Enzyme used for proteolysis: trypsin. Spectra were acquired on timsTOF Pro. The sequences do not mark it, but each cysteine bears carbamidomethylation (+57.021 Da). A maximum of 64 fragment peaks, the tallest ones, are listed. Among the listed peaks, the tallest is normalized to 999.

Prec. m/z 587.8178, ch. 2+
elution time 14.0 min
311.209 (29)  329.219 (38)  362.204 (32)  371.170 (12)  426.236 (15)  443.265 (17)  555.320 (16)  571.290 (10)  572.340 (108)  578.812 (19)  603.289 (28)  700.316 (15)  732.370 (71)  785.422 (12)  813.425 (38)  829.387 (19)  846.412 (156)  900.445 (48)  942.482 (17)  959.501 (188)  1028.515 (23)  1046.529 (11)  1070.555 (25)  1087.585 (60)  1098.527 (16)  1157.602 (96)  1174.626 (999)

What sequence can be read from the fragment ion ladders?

The neutral mass of the precursor (m/z 587.8178, 2+) is 1173.621 Da.

y series from the C-terminal end, starting value H2O + H+ (19.018):
y 362.204: +343.186 = a gap (residues unknown)
y 572.340: +210.136 = possibly L/I + P (order not shown)
y 732.370: +160.030 = C(+57.02)
y 846.412: +114.042 = N
y 959.501: +113.089 = L/I
y 1087.585: +128.084 = K
Subtract the last y ion from the whole peptide (MH+): 87.04 = S

Start at 1.007 (a proton) and follow the b series from the N-terminus:
b 329.219: +328.212 = a gap (residues unknown)
b 443.265: +114.046 = N
b 603.289: +160.024 = C(+57.02)
b 813.425: +210.136 = possibly L/I + P (order not shown)
b 900.445: +87.020 = S
b 1028.515: +128.070 = Q
From the end of the b ladder to the whole peptide (MH+, less water): 128.10 = K

Result: SKLNC{210.136}SQK, incomplete where a mass is shown. L is written for L/I.

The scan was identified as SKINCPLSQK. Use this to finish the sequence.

- PL: calculated 210.137, observed 210.136
The whole peptide comes to 1173.618 Da, against 1173.621 measured.

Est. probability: 0.99
Annotation: 311.209 b3-H2O | 329.219 b3 | 362.204 y3 | 426.236 b4-NH3 | 443.265 b4 | 555.320 y5-NH3 | 572.340 y5 | 578.812 parent-H2O 2+ | 603.289 b5 | 732.370 y6 | 813.425 b7 | 829.387 y7-NH3 | 846.412 y7 | 900.445 b8 | 942.482 y8-NH3 | 959.501 y8 | 1028.515 b9 | 1070.555 y9-NH3 | 1087.585 y9 | 1174.626 parent